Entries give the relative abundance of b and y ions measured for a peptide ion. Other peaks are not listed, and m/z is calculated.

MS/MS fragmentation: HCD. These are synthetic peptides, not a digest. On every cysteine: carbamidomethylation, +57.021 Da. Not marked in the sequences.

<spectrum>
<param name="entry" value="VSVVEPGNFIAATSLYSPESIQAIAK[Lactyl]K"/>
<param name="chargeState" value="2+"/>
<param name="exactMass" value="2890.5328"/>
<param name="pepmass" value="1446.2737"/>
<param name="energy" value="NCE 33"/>
<moz>147.113 187.108 286.176 347.229 385.245 418.266 514.287 531.350 602.387 668.361 730.446 782.404 843.530 929.473 930.562 1042.557 1059.604 1113.594 1156.657 1184.631 1189.634 1243.689 1406.753 1519.837 1606.869 1707.916 1735.890 1778.953 1832.943 1849.991 1963.075</moz>
<intensity>38 205 393 393 187 604 70 236 372 19 409 60 129 129 231 54 38 42 999 30 55 756 461 168 275 287 68 217 26 239 77</intensity>
<ann>"y1" "b2" "b3" "y2" "b4" "y3" "b5" "y4" "y5" "b7" "y6" "b8" "y7" "b9" "y8" "b10" "y9" "b11" "y10" "b12" "y22++" "y11" "y12" "y13" "y14" "y15" "b17" "y16" "b18" "y17" "y18"</ann>
</spectrum>

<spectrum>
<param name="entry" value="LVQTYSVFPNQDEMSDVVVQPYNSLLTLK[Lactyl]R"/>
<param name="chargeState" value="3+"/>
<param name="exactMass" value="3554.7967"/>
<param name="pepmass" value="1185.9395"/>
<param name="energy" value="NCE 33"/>
<moz>175.119 213.160 341.218 375.235 442.266 488.319 589.367 605.329 638.867 692.361 702.451 791.430 815.535 902.567 938.498 1016.610 1179.673 1276.726 1404.785 1503.853 1602.921 1701.990 1817.017 1904.049</moz>
<intensity>63 32 57 64 39 53 127 16 56 22 101 25 50 60 33 83 61 999 323 230 105 13 13 13</intensity>
<ann>"y1" "b2" "b3" "y2" "b4" "y3" "y4" "b5" "y10++" "b6" "y5" "b7" "y6" "y7" "b8" "y8" "y9" "y10" "y11" "y12" "y13" "y14" "y15" "y16"</ann>
</spectrum>

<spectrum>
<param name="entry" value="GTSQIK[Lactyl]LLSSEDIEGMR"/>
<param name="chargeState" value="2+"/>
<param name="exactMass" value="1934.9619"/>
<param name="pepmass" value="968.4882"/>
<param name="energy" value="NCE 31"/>
<moz>175.119 246.108 306.159 363.181 374.167 487.251 500.787 605.308 625.308 720.334 800.451 815.912 849.377 881.432 913.535 936.409 1000.567 1023.441 1136.525 1216.642 1249.609 1449.725</moz>
<intensity>999 19 71 201 180 210 26 120 23 12 55 8 19 17 17 47 241 427 309 383 165 328</intensity>
<ann>"y1" "b3" "y2" "y3" "b4" "b5" "b9++" "y5" "y11++" "y6" "b7" "b15++" "y7" "b16++" "b8" "y8" "b9" "y9" "y10" "b11" "y11" "y12"</ann>
</spectrum>

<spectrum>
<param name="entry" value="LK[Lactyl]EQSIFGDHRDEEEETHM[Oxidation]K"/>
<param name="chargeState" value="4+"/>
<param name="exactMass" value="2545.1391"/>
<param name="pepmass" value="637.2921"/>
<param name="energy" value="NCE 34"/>
<moz>147.113 294.148 314.207 431.207 443.250 486.209 532.255 571.309 582.230 592.581 629.290 658.341 728.810 744.987 786.323 790.340 811.692 814.834 888.368 943.432 944.910 988.426 1048.425 1052.455</moz>
<intensity>413 411 841 98 279 81 91 191 123 232 53 489 739 92 77 68 56 432 999 350 121 214 74 123</intensity>
<ann>"y1" "y2" "b2" "y3" "b3" "y11+++" "y4" "b4" "y9++" "y14+++" "b15+++" "b5" "y11++" "y18+++" "y12++" "y6" "y19+++" "y13++" "y14++" "b15++" "y15++" "y16++" "y8" "y17++"</ann>
</spectrum>

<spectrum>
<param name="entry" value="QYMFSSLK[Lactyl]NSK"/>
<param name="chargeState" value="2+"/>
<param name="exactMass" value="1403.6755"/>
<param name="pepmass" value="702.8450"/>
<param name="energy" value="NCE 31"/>
<moz>147.113 234.145 292.129 348.188 374.714 418.230 423.170 548.304 557.284 629.792 661.388 748.420 835.452 857.386 982.520 1057.502 1113.561 1258.577 1276.624</moz>
<intensity>249 161 714 525 9 18 175 469 7 12 158 345 999 39 681 11 586 62 98</intensity>
<ann>"y1" "y2" "b2" "y3" "y6++" "y7++" "b3" "y4" "y9++" "b10++" "y5" "y6" "y7" "b7" "y8" "b8" "y9" "b10" "y10"</ann>
</spectrum>

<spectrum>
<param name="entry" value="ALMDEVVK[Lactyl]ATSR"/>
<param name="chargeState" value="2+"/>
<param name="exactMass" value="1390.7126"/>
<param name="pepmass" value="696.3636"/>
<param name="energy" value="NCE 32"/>
<moz>175.119 185.128 262.151 316.169 363.199 367.214 416.748 431.196 434.236 538.783 560.238 565.792 604.303 634.352 659.307 660.845 733.420 758.375 832.489 958.491 961.531 1029.529 1076.558 1207.599 1320.683</moz>
<intensity>136 800 184 85 221 46 14 104 519 1 113 3 20 778 64 4 999 41 512 33 410 3 831 482 6</intensity>
<ann>"y1" "b2" "y2" "b3" "y3" "y6++" "y7++" "b4" "y4" "y9++" "b5" "b10++" "y10++" "y5" "b6" "y11++" "y6" "b7" "y7" "b8" "y8" "b9" "y9" "y10" "y11"</ann>
</spectrum>

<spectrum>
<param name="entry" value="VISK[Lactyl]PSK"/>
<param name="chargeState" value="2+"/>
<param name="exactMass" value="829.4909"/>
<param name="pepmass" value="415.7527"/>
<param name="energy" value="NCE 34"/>
<moz>147.113 213.160 234.145 331.198 531.314 618.346 731.430</moz>
<intensity>115 65 129 999 68 342 96</intensity>
<ann>"y1" "b2" "y2" "y3" "y4" "y5" "y6"</ann>
</spectrum>

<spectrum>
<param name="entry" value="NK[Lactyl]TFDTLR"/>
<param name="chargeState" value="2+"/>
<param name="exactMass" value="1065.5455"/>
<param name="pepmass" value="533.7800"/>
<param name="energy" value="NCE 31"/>
<moz>175.119 282.145 288.203 315.166 376.701 389.251 416.214 476.759 504.278 651.346 678.309 752.394 779.357 952.510</moz>
<intensity>276 10 63 559 13 210 68 77 238 439 17 999 3 37</intensity>
<ann>"y1" "b4++" "y2" "b2" "y6++" "y3" "b3" "y7++" "y4" "y5" "b5" "y6" "b6" "y7"</ann>
</spectrum>